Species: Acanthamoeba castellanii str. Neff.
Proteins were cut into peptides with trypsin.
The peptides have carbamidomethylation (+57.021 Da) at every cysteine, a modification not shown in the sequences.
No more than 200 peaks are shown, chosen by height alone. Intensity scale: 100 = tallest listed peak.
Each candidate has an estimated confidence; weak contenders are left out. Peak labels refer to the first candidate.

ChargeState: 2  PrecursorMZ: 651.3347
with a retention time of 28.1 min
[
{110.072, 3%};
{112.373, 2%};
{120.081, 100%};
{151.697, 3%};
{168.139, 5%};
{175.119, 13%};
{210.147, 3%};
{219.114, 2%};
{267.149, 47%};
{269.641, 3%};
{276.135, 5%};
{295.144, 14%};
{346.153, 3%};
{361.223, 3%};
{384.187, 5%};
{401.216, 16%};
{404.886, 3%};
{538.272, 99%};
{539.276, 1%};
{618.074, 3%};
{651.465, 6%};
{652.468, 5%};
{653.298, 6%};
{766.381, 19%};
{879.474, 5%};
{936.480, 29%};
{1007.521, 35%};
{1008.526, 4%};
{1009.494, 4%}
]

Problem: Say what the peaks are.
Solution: 175.119 is y1 +R, 401.216 is y3 +PE, 538.272 is y4 +H, 653.298 is y5 +D, 766.381 is y6 +L, 879.474 is y7 +L, 936.480 is y8 +G, 1007.521 is y9 +A, 295.144 is b2 +FF, 384.187 is y3-NH3, 267.149 is a2, 219.114 is int. FA, 276.135 is int. FAG, 110.072 is imm. H, 120.081 is imm. F, 539.276 is y4 isotope, 1008.526 is y9 isotope

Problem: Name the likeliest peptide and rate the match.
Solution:
1. FFAGLLDHPER (99%)

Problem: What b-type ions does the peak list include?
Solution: b2.

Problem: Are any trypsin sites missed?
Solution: Count: 0.

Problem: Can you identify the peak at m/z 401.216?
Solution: m/z 401.216 is identified as y3, representing the last 3 residues (PER), charge 1+.

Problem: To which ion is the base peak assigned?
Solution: The ion at m/z 120.081 is imm. F, corresponding to the immonium ion of phenylalanine.